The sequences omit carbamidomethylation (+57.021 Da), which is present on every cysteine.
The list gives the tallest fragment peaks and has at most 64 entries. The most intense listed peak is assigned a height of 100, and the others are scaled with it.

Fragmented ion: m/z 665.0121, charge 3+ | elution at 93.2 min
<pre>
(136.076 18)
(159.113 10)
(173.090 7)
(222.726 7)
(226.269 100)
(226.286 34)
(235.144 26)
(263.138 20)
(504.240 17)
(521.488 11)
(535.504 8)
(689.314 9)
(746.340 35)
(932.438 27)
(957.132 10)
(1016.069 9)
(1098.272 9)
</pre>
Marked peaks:
- 136.076: imm(Y)
- 235.144: a2
- 263.138: b2
- 504.240: y6
- 689.314: y8
- 746.340: y9
- 932.438: y11
Possible peptides: {"VYLGSDSLLLSVGNAGGADGK": "90%"}
Mods: none
Chemical formula: C86H141N23O31
Calculated monoisotopic mass: 1992.0164 Da
Mass error: -1.0 ppm
Matched intensity: 42%
Cleavages seen: 5 of 20
Protein's organism: Chlamydomonas reinhardtii
Residues the ladder does not order: V1-Y2, L3-L10, S11-V12, N14-A15, G16-K21

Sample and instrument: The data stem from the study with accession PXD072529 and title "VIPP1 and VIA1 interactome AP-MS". Species in the dataset: Synechocystis sp. PCC 6803 and Chlamydomonas reinhardtii. Conditions of this sample: extract: co-immunoprecipitation eluate, in-gel trypsin digest. Proteins were digested with trypsin. Acquired with HCD fragmentation.